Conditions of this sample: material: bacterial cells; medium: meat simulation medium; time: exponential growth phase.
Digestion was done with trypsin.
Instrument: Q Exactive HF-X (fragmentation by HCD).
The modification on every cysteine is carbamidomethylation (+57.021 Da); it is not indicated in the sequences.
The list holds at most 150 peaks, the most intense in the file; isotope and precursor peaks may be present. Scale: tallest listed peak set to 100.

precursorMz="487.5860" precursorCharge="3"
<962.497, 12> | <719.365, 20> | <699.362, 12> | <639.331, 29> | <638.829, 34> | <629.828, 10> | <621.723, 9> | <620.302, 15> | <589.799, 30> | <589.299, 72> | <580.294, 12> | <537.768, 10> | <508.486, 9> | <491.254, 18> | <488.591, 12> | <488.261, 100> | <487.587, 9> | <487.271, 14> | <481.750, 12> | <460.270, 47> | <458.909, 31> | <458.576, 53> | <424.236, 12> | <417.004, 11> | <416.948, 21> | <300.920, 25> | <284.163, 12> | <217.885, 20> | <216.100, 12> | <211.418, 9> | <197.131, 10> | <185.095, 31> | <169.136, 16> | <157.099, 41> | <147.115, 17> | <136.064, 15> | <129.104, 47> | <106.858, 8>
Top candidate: SPVSQN[Deamidated]KVESGAEK
How sure: high
Modifications: deamidation on N6; Calculated mass: 1459.7155 Da; Precursor error: +14.2 ppm; Bond coverage: 9 of 13; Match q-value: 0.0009; Protein match: ATP-dependent DNA helicase (pcrA, A0AAW9K382); Residues: 682-695; Residues the ladder does not order: S4-Q5, S10-E13
Ions assigned: 147.115 is y(1), 491.254 is y(5), 620.302 is y(6), 719.365 is y(7), 424.236 is y(8)(2+), 962.497 is y(9), 481.750 is y(9)(2+), 589.299 is y(11)(2+), 638.829 is y(12)(2+), 458.576 is y(13)(3+), 185.095 is b(2), 284.163 is b(3), 129.104 is y(1)-18, 580.294 is y(11)-18(2+), 629.828 is y(12)-18(2+), 157.099 is a(2), 487.587 is precursor(3+), 169.136 is int(PV-28), 197.131 is int(PV), 216.100 is int(SQ), 458.909 is y(13)(3+) M+1, 589.799 is y(11)(2+) M+1, 639.331 is y(12)(2+) M+1